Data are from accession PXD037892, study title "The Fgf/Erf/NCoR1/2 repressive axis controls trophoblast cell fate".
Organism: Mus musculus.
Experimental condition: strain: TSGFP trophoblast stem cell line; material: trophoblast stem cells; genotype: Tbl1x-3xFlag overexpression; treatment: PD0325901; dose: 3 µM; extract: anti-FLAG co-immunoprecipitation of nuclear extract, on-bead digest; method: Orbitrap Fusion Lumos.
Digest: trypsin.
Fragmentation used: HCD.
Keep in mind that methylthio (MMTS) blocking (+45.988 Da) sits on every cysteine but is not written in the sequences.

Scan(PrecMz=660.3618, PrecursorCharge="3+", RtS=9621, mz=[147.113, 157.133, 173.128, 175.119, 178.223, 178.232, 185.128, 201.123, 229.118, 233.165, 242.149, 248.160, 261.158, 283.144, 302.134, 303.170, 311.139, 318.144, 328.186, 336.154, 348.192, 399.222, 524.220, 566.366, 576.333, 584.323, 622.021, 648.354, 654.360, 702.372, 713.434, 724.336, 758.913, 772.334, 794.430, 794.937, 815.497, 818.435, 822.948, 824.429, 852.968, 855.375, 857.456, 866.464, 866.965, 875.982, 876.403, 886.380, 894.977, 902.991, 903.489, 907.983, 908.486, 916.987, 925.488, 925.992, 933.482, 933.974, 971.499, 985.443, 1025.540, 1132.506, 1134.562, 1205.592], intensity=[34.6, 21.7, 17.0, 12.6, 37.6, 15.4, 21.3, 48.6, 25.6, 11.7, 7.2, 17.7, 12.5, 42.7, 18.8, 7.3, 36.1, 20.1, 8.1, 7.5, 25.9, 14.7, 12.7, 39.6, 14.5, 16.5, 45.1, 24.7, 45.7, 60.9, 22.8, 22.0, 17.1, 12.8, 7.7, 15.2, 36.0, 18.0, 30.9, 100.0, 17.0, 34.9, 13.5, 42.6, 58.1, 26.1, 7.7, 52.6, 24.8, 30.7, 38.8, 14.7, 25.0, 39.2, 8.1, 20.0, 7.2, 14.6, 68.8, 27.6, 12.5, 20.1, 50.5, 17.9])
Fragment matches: y1 147.113, y2 248.160, y6 576.333, y16^2+ 875.982, y16^3+ 584.323, y17^3+ 622.021, b2 229.118, b3 328.186, b4 399.222, b12^2+ 702.372, b13^2+ 758.913, b14^2+ 794.430, b15^2+ 822.948, b16^2+ 866.464, b17^2+ 916.987, b16-H2O^2+ 857.456, b17-H2O^2+ 907.983, a2 201.123, parent-H2O^3+ 654.360, IAG internal 242.149, b16^2+ iso1 866.965, b17-H2O^2+ iso1 908.486
Peptide matches:
* DIVALMVRRAYDIAGSTK, 99%
Modified residues: none
Elemental formula: C86H147N25O26S
Mass error: -1.7 ppm
Share of listed intensity explained: 37%
Bond coverage: 10 of 17
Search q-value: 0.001
From protein: DNA topoisomerase 2-alpha (Top2a, Q01320)
Organism: Mus musculus
Measured neutral mass: 1978.064 Da
Order not shown by the fragments: L5-D12
Likely interfering peptide: TSFVNFTDICK (2+), giving b3 336.154, y4 524.220, y6 772.334, y7 886.380, y8 985.443